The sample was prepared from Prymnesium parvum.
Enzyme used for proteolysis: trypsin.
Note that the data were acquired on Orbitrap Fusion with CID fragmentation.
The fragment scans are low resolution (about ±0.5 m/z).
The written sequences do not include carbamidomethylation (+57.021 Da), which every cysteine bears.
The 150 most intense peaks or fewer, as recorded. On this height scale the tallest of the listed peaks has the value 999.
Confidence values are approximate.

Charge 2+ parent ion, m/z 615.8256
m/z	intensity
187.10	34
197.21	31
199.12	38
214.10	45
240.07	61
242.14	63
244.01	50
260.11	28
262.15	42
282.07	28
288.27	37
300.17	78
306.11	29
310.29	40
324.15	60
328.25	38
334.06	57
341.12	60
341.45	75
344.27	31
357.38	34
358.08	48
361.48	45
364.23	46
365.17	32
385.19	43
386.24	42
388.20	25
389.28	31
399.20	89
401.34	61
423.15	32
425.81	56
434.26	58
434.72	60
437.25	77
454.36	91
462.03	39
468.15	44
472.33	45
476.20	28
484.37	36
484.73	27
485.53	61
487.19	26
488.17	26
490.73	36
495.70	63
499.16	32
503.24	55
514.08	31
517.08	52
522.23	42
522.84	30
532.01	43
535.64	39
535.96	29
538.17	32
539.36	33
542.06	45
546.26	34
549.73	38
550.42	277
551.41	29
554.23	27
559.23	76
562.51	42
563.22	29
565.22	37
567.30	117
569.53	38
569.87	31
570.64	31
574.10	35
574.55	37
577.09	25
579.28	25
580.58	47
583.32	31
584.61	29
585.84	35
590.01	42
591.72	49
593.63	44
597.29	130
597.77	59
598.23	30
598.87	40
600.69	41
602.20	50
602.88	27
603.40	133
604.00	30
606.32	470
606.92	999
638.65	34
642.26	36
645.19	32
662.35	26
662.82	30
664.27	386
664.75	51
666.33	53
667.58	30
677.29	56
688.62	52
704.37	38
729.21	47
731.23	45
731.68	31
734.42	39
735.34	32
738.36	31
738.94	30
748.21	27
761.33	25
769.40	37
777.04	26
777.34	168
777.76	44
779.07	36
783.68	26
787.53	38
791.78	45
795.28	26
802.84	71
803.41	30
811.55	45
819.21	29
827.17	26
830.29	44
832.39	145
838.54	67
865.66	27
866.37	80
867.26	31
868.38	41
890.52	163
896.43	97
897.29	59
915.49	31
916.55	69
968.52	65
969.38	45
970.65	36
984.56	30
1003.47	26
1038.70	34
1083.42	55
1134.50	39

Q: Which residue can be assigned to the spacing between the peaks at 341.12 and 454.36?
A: A difference of 113.24 is observed; it matches leucine or isoleucine (L/I), residue mass 113.08.

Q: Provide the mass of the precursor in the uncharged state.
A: Applying (m/z − 1.00728) × 2 yields 1229.637 Da.

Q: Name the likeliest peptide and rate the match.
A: QLVLLGGGECGK, 99%

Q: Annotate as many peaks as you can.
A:
m/z 364.23: y3
m/z 664.27: y7
m/z 777.34: y8
m/z 890.52: y9
m/z 242.14: b2
m/z 341.12: b3
m/z 454.36: b4
m/z 567.30: b5
m/z 738.36: b8
m/z 214.10: a2
m/z 550.42: b5-NH3 or y5
m/z 606.92: parent-H2O(2+)

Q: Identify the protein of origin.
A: Uncharacterized protein (AB1Y20_016642, A0AB34IC94), residues 63 to 74.

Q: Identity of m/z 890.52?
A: m/z: 890.52 | Ion: y9 | Description: the last 9 residues (LLGGGECGK), charge 1+

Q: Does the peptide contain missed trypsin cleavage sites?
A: No missed cleavages.